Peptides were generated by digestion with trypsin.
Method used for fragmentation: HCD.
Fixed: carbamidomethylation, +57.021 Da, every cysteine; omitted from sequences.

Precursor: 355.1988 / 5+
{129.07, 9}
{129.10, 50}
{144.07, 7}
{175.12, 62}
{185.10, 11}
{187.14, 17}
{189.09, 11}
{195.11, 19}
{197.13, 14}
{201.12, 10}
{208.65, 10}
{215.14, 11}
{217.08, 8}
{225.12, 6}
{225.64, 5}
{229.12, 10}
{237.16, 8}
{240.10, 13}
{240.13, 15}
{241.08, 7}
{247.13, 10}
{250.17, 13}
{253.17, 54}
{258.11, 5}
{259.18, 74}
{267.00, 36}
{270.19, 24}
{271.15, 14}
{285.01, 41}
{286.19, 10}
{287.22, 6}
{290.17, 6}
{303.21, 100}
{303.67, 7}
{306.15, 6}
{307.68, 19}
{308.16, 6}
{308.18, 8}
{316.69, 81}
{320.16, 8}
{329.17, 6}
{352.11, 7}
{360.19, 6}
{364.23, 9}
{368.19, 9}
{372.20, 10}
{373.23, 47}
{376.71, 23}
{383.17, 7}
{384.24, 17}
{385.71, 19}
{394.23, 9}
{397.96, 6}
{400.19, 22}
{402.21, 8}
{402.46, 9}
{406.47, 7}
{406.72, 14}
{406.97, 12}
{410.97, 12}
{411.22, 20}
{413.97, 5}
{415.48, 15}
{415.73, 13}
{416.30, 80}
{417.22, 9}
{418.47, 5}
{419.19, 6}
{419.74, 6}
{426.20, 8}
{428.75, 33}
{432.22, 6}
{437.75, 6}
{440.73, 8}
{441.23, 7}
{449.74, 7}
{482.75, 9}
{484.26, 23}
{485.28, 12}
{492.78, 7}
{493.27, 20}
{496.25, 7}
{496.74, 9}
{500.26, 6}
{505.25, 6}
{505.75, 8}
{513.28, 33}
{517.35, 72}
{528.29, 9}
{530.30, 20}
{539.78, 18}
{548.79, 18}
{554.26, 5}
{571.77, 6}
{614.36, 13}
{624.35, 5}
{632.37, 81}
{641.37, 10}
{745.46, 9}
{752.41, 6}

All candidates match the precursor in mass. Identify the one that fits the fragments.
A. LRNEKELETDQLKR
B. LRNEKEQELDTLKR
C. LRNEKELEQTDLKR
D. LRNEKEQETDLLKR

B
Matching b and y ions: 9 for A, 17 for B, 11 for C and 13 for D.

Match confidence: 99%
Ions assigned: [(175.12, "y1"), (187.14, "internal TL-28"), (189.09, "internal DT-28"), (197.13, "internal TL-18"), (201.12, "internal LD-28"), (208.65, "y3(2+)"), (215.14, "internal TL"), (217.08, "internal DT"), (229.12, "internal LD"), (240.10, "internal EQ-18"), (250.17, "y4-18(2+)"), (253.17, "b2-17"), (258.11, "internal EQ"), (259.18, "y4(2+)"), (270.19, "b2"), (271.15, "internal RN"), (286.19, "y2-17"), (303.21, "y2"), (307.68, "y5-18(2+)"), (308.18, "y5-17(2+)"), (316.69, "y5(2+)"), (364.23, "y6-18(2+)"), (373.23, "y6(2+)"), (376.71, "b6-18(2+)"), (384.24, "b3"), (385.71, "b6(2+)"), (400.19, "internal RNE"), (416.30, "y3"), (428.75, "y7-18(2+)"), (437.75, "y7(2+)"), (440.73, "b7-18(2+)"), (441.23, "b7-17(2+)"), (449.74, "b7(2+)"), (485.28, "a4"), (492.78, "y8-18(2+)"), (493.27, "y8-17(2+)"), (496.25, "b4-17"), (505.25, "b8-18(2+)"), (505.75, "b8-17(2+)"), (513.28, "b4"), (517.35, "y4"), (528.29, "internal RNEK"), (614.36, "y5-18"), (624.35, "b5-17"), (632.37, "y5"), (641.37, "b5"), (745.46, "y6"), (752.41, "b6-18")]